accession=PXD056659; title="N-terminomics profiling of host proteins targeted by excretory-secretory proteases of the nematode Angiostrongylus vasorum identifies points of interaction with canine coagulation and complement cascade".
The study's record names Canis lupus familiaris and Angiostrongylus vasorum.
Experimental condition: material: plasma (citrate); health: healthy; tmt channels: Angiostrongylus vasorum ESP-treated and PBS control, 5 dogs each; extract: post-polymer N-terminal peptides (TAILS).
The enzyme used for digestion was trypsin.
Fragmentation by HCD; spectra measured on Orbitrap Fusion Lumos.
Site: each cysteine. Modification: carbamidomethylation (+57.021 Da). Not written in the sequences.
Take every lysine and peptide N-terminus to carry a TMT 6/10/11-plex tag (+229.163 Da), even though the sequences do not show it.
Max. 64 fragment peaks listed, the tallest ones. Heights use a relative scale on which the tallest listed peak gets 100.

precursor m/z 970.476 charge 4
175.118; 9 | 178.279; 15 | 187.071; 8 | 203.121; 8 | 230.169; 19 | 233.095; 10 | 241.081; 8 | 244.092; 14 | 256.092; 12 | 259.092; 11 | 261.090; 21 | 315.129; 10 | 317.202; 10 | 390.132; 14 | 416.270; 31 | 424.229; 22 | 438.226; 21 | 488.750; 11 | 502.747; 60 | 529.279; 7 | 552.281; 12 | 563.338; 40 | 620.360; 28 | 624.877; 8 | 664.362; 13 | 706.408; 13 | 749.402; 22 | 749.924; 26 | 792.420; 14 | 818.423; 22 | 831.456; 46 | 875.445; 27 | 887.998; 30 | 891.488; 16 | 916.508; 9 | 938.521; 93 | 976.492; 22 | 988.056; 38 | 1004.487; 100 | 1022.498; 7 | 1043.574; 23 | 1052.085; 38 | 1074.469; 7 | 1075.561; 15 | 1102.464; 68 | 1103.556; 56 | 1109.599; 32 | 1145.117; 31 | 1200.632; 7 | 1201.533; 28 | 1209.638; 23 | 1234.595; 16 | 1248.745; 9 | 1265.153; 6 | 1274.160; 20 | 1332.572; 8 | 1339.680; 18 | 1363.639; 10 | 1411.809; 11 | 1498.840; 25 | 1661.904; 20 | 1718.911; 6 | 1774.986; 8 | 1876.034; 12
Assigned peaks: 175.12 y1 +R, 664.36 y6, 792.42 y7 +Q, 891.49 y8 +V, 1248.75 y9 +K, 624.88 y9++, 1411.81 y10 +Y, 706.41 y10++, 1498.84 y11 +S, 749.92 y11++, 1661.90 y12 +Y, 831.46 y12++, 1774.99 y13 +L, 888.00 y13++, 1876.03 y14 +T, 938.52 y14++, 988.06 y15++ +V, 1052.09 y16++ +Q, 1109.60 y17++ +D, 1145.12 y18++ +A, 1209.64 y19++ +E, 1274.16 y20++ +E, 1339.68 y21++ +M, 317.20 b1 +S, 416.27 b2 +V, 563.34 b3 +F, 620.36 b4 +G, 749.40 b5 +E, 1102.46 b8 +S(ph)GE, 1201.53 b9 +V, 1332.57 b10 +M, 1043.57 y16-NH3++, 1200.63 y19-H2O++, 1265.15 y20-H2O++, 818.42 b6-H3PO4, 875.45 b7-H3PO4, 1004.49 b8-H3PO4, 1103.56 b9-H3PO4, 1234.60 b10-H3PO4, 1363.64 b11-H3PO4, 1074.47 a8, 187.07 internal GE, 233.10 internal ME-CO, 241.08 internal EE-H2O, 244.09 internal DQ, 259.09 internal EE, 261.09 internal ME, 315.13 internal ADQ, 390.13 internal MEE, 230.17 intact tag
Peptide: SVFGES(ph)GEVMEEADQVTLYSYKVQSTITSR [secure, 99%]
Formula: C160[13C]8H267N38[15N]2O60PS
Explained intensity: 84%
Bond coverage: 23 of 29
Measured neutral mass: 3877.875 Da
Residues the ladder does not order: S6-E8, S25-S29